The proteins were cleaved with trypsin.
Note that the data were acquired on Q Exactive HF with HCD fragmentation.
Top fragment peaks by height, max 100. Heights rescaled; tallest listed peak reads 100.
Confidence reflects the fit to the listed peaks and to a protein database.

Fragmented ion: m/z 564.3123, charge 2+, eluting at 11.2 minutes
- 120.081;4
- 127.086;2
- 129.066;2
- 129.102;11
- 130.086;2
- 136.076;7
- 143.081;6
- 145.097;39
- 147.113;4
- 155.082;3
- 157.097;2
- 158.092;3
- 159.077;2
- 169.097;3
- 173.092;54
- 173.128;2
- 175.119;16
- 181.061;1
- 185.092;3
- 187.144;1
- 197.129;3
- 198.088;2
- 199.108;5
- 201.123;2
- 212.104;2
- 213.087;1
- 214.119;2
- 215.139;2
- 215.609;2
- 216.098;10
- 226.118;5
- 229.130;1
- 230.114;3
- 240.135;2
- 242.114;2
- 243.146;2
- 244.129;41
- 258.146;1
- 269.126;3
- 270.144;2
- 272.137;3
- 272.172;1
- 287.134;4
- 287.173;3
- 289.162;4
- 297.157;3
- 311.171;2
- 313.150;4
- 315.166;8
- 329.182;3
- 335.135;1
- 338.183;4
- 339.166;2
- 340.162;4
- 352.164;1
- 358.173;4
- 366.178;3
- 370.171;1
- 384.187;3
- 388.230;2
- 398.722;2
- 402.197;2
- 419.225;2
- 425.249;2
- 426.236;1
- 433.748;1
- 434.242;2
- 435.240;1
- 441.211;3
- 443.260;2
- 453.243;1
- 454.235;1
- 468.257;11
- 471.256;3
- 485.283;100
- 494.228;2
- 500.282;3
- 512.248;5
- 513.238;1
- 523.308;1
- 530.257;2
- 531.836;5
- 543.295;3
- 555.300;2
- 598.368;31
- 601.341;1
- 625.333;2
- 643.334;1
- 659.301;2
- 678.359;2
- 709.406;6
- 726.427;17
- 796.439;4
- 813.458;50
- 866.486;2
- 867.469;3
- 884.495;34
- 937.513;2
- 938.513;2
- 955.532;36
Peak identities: 143.08 internal AA, 145.10 a2, 155.08 b2-H2O, 158.09 y1-NH3, 159.08 internal AS, 173.09 b2, 175.12 y1, 197.13 internal PV, 198.09 internal SQ-H2O, 212.10 internal AAS-H2O, 214.12 internal VN, 216.10 internal SQ, 226.12 b3-H2O, 230.11 internal AAS, 244.13 b3, 269.13 internal ASQ-H2O, 272.14 y2-NH3, 287.13 internal ASQ, 287.17 a4, 289.16 y2, 297.16 b4-H2O, 311.17 internal PVN, 315.17 b4, 329.18 internal SQI, 358.17 internal AASQ, 384.19 b5-H2O, 388.23 y3, 398.72 y7-NH3^2+, 402.20 b5, 426.24 internal SQIP, 433.75 y8-H2O^2+, 434.24 y8-NH3^2+, 468.26 y4-NH3, 485.28 y4, 512.25 b6-H2O, 530.26 b6, 598.37 y5, 625.33 b7-H2O, 709.41 y6-NH3, 726.43 y6, 813.46 y7, 866.49 y8-H2O, 867.47 y8-NH3, 884.50 y8, 937.51 y9-H2O, 938.51 y9-NH3, 955.53 y9
Top candidate: TAAASQIPVNR (prob. 99%)
Modified residues: none | Theoretical neutral mass: 1126.6095 Da | Intensity explained: 81% | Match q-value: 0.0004 | Observed mass: 1126.610 Da | Residues the ladder does not order: T1-A2